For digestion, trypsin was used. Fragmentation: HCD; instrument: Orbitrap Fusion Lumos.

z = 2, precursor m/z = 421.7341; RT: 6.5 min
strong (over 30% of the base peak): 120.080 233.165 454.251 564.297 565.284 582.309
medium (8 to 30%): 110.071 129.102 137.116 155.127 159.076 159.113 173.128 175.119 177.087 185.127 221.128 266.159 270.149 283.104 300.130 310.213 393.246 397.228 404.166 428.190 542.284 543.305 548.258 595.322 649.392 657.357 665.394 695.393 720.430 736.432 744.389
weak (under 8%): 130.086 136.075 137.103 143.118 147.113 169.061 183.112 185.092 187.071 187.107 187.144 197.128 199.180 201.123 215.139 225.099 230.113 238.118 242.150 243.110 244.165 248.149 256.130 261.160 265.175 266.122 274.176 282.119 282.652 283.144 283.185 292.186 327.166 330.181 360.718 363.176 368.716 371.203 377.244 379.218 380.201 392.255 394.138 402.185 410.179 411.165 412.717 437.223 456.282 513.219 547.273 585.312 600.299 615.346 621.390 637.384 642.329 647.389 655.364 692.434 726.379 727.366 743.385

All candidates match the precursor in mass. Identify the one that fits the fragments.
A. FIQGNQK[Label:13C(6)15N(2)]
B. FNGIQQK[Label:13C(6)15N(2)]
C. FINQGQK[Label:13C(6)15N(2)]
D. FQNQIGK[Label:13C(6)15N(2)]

It is A, FIQGNQK[Label:13C(6)15N(2)].

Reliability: very high
Assignments: F immonium (120.080), y1-H2O (137.116), y1 (155.127), a2 (233.165), b2 (261.160), y2-H2O (265.175), y2-NH3 (266.159), y5-NH3++ (283.144), y2 (283.185), internal-QGN (300.130), b3-H2O (371.203), y3-H2O (379.218), y3-NH3 (380.201), y3 (397.228), internal-QGNQ (428.190), y4-NH3 (437.223), y4 (454.251), y5-NH3 (565.284), y5 (582.309), y6 (695.393)